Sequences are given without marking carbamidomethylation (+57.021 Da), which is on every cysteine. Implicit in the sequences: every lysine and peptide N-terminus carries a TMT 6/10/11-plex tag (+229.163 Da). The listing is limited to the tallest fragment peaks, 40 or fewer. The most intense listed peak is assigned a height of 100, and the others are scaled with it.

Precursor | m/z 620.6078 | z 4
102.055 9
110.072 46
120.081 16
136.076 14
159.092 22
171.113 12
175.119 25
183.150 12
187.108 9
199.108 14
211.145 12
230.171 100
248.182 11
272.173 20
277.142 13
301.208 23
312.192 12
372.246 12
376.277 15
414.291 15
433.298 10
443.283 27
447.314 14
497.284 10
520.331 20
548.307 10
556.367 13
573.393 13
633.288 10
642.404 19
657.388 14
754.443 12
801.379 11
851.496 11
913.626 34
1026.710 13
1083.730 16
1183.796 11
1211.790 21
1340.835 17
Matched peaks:
* 230.17 = cleaved tag
* 110.07 = immonium H
* 913.63 = b5
* 443.28 = b3
* 175.12 = y1
* 301.21 = b1
* 1211.79 = b8
* 272.17 = y2
* 1340.84 = b9
* 1083.73 = b7
* 1026.71 = b6
* 556.37 = b4
* 372.25 = b2
* 1183.80 = a8
* 548.31 = y4-NH3
* 102.06 = immonium E
Proposed peptide: AAALKLGQELCGMLHRPR (confident)
Modified residues: only the fixed ones
Formula: C102[13C]8H189N31[15N]2O27S2
Theoretical neutral mass: 2478.4081 Da
Mass error: -2.4 ppm
Explained intensity: 55%
Taxon: Homo sapiens
Residues the ladder does not order: L10-R16

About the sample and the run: The sample was prepared from Homo sapiens. The protein sample was treated with trypsin for digestion. Mass spectrometer used: Q Exactive HF-X. Processing: isotope clusters collapsed and converted to charge 1; other peaks left as measured.